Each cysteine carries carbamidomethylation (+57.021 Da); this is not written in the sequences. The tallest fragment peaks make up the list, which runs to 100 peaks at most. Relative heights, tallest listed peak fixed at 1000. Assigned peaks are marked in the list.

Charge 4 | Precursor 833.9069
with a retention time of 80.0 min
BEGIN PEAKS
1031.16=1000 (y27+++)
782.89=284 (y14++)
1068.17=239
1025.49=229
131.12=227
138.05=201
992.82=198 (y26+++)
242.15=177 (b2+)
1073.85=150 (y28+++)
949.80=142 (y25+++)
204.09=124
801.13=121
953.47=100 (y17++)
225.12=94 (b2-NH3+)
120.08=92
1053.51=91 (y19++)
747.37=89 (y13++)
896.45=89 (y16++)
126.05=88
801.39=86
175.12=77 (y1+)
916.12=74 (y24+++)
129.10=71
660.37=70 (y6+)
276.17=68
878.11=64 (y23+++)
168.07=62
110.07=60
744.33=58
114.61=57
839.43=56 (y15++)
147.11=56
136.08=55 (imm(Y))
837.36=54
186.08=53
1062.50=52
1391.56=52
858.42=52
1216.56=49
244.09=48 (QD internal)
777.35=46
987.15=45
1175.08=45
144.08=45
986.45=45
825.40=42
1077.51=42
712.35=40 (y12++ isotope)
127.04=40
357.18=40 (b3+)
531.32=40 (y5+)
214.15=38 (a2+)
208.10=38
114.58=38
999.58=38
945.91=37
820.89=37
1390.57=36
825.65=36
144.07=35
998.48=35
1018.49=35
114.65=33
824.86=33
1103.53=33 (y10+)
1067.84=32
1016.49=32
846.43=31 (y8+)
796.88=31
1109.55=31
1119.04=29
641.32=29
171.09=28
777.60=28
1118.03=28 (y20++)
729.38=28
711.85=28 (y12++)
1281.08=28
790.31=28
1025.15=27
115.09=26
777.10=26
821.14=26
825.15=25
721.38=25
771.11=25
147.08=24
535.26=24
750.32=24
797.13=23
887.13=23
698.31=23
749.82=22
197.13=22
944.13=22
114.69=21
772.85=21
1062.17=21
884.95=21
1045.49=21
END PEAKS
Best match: LQDETNQRLEAENNLAAYRQEADEATLAR
Confidence: 99%
Modifications: none | Calculated mass: 3331.6029 Da | Precursor mass error: -1.3 ppm | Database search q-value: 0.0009 | Order not shown by the fragments: Q7-L9, A11-E12, Y18-R19, Q20-E21, A22-D23, A25-A28

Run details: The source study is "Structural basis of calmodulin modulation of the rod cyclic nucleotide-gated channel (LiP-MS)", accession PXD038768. Derived from Bos taurus. Sample conditions: material: rod outer segment membranes. Proteins were digested with trypsin. Which instrument and fragmentation? Orbitrap Exploris 480 and HCD.